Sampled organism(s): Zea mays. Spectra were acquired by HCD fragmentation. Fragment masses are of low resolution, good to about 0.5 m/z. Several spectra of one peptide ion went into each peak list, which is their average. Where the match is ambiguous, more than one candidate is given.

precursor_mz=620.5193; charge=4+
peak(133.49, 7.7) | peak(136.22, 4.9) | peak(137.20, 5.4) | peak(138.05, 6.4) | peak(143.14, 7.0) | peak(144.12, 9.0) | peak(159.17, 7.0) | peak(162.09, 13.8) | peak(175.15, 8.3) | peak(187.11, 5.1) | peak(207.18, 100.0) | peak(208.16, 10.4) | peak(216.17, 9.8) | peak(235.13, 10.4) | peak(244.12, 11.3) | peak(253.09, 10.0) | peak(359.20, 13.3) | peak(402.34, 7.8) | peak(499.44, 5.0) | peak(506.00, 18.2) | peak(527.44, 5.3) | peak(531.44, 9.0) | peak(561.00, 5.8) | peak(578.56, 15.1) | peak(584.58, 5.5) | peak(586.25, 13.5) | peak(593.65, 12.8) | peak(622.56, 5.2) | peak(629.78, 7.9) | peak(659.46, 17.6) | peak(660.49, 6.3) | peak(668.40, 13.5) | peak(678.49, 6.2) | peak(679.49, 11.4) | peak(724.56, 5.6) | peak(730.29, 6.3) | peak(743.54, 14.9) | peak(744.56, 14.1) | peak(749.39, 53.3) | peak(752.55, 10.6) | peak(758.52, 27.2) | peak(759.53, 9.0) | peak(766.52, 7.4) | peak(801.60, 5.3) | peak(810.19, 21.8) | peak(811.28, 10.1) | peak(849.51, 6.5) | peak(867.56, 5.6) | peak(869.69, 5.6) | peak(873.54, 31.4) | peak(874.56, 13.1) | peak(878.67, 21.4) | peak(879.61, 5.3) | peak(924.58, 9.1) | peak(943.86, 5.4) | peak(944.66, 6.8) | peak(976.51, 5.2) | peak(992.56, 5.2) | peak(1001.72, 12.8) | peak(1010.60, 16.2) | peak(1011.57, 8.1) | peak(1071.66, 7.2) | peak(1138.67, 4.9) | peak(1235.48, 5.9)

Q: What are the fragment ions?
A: 175.15: y1 +R | 402.34: y3 +LN | 531.44: y4 +E | 659.46: y5 +Q | 758.52: y6 +V | 873.54: y7 +D | 1010.60: y8 +H | 506.00: y8++ | 1138.67: y9 +Q | 752.55: y12++ +SFM | 810.19: y13++ +D | 878.67: y14++ +H | 586.25: y14+++ | 943.86: y15++ +M | 1001.72: y16++ +D | 668.40: y16+++ | 749.39: y18+++ +GW | 235.13: b2 +SF | 976.51: b8 | 207.18: a2 | 159.17: immonium W | 660.49: y5 isotope | 759.53: y6 isotope | 874.56: y7 isotope | 1011.57: y8 isotope

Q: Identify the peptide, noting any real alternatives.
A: SFGWDMHDSFMQHDVQELNR (0.99)

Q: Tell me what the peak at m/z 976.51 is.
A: The signal at m/z 976.51 is annotated b8: the first 8 residues (SFGWDMHD), charge 1+.

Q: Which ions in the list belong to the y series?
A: y1, y3, y4, y5, y6, y7, y8, y9, y12, y13, y14, y15, y16 and y18.